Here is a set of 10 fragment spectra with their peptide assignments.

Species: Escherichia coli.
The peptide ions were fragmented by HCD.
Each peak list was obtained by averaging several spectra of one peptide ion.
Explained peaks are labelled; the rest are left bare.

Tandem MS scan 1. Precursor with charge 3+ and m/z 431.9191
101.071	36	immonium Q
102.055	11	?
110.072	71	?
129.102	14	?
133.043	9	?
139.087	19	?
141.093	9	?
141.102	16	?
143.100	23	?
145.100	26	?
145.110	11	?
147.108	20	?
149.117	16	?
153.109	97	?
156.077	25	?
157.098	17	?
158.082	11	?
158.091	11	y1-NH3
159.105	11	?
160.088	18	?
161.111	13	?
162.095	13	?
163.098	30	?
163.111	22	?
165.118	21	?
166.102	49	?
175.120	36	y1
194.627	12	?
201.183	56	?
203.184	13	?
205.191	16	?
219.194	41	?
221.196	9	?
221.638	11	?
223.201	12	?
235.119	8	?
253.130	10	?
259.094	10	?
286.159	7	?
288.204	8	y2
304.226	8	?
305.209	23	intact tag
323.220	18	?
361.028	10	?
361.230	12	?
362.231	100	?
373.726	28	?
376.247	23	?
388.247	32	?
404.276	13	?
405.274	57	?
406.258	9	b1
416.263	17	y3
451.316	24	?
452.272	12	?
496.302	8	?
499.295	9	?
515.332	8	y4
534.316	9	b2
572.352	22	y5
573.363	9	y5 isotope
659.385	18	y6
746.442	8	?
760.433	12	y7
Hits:
1) [iTRAQ8plex]-TQTSGVQIR: 90%
Modified residues: an iTRAQ 8-plex tag on the N-terminus; Formula: C47[13C]7H96N17[15N]O18; Calculated monoisotopic mass: 1292.7355 Da; Bonds covered: 8 of 8

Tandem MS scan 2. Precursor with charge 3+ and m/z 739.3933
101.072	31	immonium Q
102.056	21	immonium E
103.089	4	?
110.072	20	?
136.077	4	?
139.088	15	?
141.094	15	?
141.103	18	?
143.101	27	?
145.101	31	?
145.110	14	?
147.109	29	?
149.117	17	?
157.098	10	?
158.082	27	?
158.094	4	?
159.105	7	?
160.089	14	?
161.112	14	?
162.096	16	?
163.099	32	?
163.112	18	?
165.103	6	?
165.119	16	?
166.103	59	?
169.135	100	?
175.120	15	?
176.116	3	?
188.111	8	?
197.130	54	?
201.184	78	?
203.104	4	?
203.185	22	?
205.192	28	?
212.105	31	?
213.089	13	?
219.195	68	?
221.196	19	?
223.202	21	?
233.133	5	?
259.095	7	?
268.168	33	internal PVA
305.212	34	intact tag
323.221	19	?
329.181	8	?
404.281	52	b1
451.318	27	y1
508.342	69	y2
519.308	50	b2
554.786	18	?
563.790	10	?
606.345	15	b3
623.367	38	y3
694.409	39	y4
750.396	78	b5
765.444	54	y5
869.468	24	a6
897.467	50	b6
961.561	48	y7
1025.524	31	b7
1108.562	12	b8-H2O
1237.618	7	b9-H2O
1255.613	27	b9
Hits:
1) [iTRAQ8plex]-VDSSGFQTEPVAADGK[iTRAQ8plex]: 99%
Modified residues: an iTRAQ 8-plex tag on the N-terminus and an iTRAQ 8-plex tag on K16; Formula: C82[13C]14H154N24[15N]2O33; Calculated monoisotopic mass: 2215.1582 Da; Bonds covered: 12 of 15

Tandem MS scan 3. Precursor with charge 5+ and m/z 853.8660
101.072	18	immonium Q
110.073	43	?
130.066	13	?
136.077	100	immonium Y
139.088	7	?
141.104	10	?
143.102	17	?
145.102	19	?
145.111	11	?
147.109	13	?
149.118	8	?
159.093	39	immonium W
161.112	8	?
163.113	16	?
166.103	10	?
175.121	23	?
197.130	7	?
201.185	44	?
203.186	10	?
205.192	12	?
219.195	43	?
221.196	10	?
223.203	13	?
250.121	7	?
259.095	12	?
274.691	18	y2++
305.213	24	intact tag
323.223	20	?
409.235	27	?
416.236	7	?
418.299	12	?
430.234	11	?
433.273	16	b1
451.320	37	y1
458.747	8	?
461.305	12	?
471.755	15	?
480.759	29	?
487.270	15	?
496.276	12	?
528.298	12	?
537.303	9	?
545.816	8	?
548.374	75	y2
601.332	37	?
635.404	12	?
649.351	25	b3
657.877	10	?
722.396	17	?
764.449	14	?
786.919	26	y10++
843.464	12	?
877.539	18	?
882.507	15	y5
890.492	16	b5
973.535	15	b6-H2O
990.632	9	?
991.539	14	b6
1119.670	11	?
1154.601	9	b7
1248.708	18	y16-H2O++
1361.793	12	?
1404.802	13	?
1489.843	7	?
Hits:
1) [iTRAQ8plex]-QTDLQTYLTANTPK[iTRAQ8plex]PLLEGQVNYWGNYPK[iTRAQ8plex]: 90%
Modified residues: an iTRAQ 8-plex tag on the N-terminus, an iTRAQ 8-plex tag on K14 and an iTRAQ 8-plex tag on K29; Formula: C174[13C]21H302N47[15N]3O56; Calculated monoisotopic mass: 4264.2936 Da; Bonds covered: 9 of 28

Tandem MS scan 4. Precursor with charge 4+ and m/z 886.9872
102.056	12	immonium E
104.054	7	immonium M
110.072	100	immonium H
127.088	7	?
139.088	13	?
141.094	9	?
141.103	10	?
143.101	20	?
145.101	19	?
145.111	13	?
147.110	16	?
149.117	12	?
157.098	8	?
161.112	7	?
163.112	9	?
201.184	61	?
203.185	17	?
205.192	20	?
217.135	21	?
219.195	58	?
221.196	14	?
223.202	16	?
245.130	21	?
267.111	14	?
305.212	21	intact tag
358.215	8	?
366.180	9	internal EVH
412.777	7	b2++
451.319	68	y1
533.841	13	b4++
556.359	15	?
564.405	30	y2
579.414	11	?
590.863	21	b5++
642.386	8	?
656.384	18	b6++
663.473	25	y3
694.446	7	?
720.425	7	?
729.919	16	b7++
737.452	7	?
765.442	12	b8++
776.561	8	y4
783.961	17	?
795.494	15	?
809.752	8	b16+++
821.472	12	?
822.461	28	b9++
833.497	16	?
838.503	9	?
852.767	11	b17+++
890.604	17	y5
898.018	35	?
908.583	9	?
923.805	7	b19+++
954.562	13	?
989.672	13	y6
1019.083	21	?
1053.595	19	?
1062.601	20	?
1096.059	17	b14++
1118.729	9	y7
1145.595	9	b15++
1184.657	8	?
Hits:
1) [iTRAQ8plex]-SK[iTRAQ8plex]LENMFANMTEGEVHEVNIVLK[iTRAQ8plex]: 99%
Modified residues: an iTRAQ 8-plex tag on the N-terminus, an iTRAQ 8-plex tag on K2 and an iTRAQ 8-plex tag on K23; Formula: C135[13C]21H258N39[15N]3O46S2; Calculated monoisotopic mass: 3543.9197 Da; Bonds covered: 16 of 22

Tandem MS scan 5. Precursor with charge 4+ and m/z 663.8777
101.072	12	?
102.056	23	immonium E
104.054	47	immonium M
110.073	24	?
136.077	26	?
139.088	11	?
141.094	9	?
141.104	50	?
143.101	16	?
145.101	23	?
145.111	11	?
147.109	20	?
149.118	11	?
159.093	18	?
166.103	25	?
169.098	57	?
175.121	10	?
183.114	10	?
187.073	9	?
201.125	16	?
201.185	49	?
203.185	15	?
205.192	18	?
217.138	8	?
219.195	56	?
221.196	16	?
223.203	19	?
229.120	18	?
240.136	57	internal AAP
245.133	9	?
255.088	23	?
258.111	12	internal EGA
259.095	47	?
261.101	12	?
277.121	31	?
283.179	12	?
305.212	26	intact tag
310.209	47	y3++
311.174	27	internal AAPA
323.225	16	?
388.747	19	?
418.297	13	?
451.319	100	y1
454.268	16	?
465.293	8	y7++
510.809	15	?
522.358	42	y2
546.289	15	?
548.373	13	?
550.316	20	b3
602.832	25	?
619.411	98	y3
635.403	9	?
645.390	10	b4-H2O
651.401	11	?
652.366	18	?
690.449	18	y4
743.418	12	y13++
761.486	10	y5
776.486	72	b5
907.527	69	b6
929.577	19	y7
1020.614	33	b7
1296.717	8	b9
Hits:
1) [iTRAQ8plex]-TGSLIMIFEVEGAAPAAAPAK[iTRAQ8plex]: 99%
Modified residues: an iTRAQ 8-plex tag on the N-terminus and an iTRAQ 8-plex tag on K21; Formula: C106[13C]14H198N28[15N]2O34S; Calculated monoisotopic mass: 2651.4818 Da; Bonds covered: 12 of 20

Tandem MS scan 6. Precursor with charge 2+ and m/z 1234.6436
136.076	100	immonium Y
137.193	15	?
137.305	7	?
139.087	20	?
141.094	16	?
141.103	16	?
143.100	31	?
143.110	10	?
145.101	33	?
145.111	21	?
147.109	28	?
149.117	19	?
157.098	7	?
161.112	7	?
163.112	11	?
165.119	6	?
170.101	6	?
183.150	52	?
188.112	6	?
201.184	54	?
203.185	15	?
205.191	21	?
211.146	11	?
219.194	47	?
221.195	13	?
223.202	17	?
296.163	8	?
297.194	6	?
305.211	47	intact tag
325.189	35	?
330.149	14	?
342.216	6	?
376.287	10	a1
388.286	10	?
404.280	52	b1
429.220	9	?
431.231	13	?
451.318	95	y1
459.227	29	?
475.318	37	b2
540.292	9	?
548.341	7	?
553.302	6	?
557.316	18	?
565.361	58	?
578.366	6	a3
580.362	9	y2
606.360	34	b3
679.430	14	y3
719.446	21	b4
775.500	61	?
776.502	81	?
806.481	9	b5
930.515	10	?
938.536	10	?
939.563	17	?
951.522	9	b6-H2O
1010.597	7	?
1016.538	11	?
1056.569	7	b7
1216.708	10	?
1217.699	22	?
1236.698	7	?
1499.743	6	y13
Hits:
1) [iTRAQ8plex]-VAMLSYSTGTSGAGSDVEK[iTRAQ8plex]: 99%
Modified residues: an iTRAQ 8-plex tag on the N-terminus and an iTRAQ 8-plex tag on K19; Formula: C91[13C]14H174N26[15N]2O37S; Calculated monoisotopic mass: 2467.2726 Da; Bonds covered: 10 of 18

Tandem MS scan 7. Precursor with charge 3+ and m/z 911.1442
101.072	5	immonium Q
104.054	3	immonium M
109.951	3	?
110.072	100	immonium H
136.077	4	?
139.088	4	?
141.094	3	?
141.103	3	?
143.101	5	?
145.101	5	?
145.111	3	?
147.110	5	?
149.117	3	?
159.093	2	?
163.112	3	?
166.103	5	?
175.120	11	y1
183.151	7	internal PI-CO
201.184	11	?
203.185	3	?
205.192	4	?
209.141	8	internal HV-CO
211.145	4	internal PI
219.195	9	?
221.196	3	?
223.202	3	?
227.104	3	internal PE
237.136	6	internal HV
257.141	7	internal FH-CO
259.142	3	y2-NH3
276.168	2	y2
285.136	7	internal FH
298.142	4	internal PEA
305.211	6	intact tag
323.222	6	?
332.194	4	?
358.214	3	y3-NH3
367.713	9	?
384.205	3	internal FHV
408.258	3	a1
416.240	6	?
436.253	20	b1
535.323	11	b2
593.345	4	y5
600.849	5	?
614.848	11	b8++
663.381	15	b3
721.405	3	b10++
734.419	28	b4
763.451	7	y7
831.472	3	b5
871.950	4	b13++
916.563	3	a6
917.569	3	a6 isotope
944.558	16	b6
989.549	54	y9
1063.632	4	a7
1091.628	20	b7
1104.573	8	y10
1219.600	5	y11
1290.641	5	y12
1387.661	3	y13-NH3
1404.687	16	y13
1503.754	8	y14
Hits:
1) [iTRAQ8plex]-MVQAPIFHVNADDPEAVAFVTR: 99%
Modified residues: an iTRAQ 8-plex tag on the N-terminus; Formula: C116[13C]7H191N32[15N]O35S; Calculated monoisotopic mass: 2730.4106 Da; Bonds covered: 17 of 21

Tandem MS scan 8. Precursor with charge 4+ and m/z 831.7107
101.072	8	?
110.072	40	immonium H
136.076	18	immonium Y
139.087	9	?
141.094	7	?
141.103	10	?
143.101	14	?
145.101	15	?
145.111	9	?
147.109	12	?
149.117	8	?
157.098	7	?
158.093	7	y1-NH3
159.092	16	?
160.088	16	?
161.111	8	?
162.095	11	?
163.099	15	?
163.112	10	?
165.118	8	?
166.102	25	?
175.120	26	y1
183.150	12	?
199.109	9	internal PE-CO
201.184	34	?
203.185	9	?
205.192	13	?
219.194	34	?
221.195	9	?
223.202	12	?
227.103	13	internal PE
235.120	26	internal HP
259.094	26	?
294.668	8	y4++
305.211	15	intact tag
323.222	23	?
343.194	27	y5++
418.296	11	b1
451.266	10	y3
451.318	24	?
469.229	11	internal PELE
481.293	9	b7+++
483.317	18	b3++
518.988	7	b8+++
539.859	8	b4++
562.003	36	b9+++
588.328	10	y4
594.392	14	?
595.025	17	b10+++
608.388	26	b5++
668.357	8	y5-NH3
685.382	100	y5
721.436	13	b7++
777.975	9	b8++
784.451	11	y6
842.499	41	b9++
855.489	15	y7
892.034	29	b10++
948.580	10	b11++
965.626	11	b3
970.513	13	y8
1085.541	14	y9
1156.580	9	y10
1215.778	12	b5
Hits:
1) [iTRAQ8plex]-LK[iTRAQ8plex]DLHPELEVIGTNADDAVPHYLR: 99%
Modified residues: an iTRAQ 8-plex tag on the N-terminus and an iTRAQ 8-plex tag on K2; Formula: C135[13C]14H239N39[15N]2O44; Calculated monoisotopic mass: 3322.8135 Da; Bonds covered: 18 of 23

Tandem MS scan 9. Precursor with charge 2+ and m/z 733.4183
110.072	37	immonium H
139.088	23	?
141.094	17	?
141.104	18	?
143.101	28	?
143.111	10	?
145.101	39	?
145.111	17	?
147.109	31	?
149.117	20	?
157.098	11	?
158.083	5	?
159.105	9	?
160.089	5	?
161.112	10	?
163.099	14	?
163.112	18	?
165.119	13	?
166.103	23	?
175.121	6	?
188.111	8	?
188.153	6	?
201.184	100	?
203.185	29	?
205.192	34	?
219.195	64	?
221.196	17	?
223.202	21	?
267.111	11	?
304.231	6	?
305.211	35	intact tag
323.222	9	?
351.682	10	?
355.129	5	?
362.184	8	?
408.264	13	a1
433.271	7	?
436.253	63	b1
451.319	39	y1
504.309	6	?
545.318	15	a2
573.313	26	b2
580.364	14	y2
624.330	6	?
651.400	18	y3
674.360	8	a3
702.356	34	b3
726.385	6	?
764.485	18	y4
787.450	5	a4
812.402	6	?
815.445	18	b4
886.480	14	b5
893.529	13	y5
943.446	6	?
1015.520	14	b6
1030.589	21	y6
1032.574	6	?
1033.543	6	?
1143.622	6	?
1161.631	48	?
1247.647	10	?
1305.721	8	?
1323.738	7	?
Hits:
1) [iTRAQ8plex]-MHELAEK[iTRAQ8plex]: 99%
Modified residues: an iTRAQ 8-plex tag on the N-terminus and an iTRAQ 8-plex tag on K7; Formula: C50[13C]14H108N16[15N]2O18S; Calculated monoisotopic mass: 1464.8220 Da; Bonds covered: 6 of 6

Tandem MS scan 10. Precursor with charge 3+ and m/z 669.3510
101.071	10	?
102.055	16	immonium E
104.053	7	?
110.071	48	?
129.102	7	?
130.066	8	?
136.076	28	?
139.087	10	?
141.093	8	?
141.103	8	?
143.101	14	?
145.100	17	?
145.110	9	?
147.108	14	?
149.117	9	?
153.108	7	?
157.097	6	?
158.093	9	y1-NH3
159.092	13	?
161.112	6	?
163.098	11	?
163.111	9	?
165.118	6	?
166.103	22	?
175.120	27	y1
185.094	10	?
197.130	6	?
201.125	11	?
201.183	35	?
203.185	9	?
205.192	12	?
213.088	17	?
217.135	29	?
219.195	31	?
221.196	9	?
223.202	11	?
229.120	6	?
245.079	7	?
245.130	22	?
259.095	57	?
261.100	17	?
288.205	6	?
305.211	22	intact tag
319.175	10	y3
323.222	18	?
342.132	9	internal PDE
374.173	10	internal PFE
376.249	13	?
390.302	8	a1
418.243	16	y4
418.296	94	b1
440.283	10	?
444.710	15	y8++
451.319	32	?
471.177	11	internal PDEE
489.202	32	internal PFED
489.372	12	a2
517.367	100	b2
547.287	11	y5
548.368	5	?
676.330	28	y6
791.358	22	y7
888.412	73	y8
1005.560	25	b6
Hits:
1) [iTRAQ8plex]-LVPFEDLPDEEVGSR: 99%
Modified residues: an iTRAQ 8-plex tag on the N-terminus; Formula: C82[13C]7H140N21[15N]O30; Calculated monoisotopic mass: 2005.0311 Da; Bonds covered: 10 of 14